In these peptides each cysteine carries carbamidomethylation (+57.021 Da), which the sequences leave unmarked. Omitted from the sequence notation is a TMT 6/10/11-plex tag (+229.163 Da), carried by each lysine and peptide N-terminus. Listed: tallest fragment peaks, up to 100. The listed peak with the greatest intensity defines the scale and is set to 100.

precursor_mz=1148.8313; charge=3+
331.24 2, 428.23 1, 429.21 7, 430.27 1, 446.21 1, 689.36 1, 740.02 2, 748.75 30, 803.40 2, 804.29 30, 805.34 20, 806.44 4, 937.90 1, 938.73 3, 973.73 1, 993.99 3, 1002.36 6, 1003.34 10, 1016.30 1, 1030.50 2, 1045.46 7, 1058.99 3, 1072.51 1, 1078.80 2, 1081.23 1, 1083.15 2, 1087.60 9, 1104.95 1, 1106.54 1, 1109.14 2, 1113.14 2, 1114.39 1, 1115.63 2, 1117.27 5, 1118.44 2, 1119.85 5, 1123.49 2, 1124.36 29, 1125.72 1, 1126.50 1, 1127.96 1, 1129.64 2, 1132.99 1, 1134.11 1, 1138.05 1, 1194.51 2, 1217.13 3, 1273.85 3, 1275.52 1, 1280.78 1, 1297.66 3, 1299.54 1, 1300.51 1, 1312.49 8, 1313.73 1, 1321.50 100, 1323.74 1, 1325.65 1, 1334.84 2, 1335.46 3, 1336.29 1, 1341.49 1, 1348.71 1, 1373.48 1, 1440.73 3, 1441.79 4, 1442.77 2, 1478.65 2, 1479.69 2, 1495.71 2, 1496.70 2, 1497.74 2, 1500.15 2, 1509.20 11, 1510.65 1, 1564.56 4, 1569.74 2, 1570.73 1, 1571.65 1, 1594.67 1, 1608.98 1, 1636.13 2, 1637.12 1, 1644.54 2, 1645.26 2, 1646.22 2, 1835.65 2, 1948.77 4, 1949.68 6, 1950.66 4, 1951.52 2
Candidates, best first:
1. AQPYDPN[Deamidated]FYDETYDYGGFTMMFDDRR (30%)
2. AQPYDPNFYDETYDYGGFTMMFDDRR at M+1 (5%)
Observed mass: 3443.472 Da
Annotated peaks under the best match: 429.21 -> b2, 430.27 -> b2 13C, 748.75 -> y12++, 804.29 -> b5, 805.34 -> b5 13C, 1002.36 -> y16++, 1312.49 -> y21-NH3++ or y21-H2O++, 1321.50 -> y21++, 1441.79 -> b10, 1636.13 -> b25++, 1949.68 -> b14, 1950.66 -> b14 13C

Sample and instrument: Material from Mus musculus was analysed. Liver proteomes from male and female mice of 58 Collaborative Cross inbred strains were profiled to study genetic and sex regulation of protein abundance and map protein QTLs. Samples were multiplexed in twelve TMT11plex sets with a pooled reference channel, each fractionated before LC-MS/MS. Experimental condition: material: liver; strain: Collaborative Cross inbred strains (mixed); mixed: 10 Collaborative Cross mice of both sexes plus pooled reference channel. Peptides were generated by digestion with trypsin. Measured on Orbitrap Fusion Lumos (CID). Fragment tolerance: 0.5 m/z.